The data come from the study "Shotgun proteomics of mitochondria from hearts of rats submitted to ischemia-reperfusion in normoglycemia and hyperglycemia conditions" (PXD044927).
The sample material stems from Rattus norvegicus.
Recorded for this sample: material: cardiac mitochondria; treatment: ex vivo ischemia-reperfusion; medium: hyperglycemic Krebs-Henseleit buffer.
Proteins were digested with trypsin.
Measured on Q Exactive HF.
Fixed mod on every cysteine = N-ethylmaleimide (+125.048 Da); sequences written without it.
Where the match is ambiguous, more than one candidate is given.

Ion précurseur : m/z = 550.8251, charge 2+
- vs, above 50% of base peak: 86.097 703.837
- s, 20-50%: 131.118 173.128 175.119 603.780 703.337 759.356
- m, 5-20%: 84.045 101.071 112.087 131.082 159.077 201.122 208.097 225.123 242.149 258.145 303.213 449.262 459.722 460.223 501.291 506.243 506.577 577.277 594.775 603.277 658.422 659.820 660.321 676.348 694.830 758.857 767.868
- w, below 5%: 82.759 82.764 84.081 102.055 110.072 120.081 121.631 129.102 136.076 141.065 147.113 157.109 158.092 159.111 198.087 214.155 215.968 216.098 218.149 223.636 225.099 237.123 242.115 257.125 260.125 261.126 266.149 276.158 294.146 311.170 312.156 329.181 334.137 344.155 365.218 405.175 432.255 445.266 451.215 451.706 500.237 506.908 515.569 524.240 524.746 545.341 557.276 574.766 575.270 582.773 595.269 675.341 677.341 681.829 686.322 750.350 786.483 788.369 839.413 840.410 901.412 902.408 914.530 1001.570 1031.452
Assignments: imm(L/I) at 86.10, y1 at 175.12, imm(Q) at 101.07, imm(R-NH3) at 112.09, y2 at 303.21, y8^2 at 501.29, y7-NH3^2 at 449.26, y5 at 658.42, imm(E-H2O) at 84.05, y4 at 545.34, y6 at 786.48, imm(E) at 102.06, y3 at 432.26, imm(K-NH3) at 84.08, y7 at 914.53, int(SQQ) at 344.16, y8 at 1001.57, y1-H2O at 157.11, a2 at 159.11, y1-NH3 at 158.09
ID: VSQQILEKR
Confidence: firm
Also possible: n/a
Mods: none
Molecular formula: C47H85N15O15
Monoisotopic mass: 1099.6350 Da
Matched intensity: 25%
Observed mass: 1099.636 Da
Order not fixed by the main ion series: none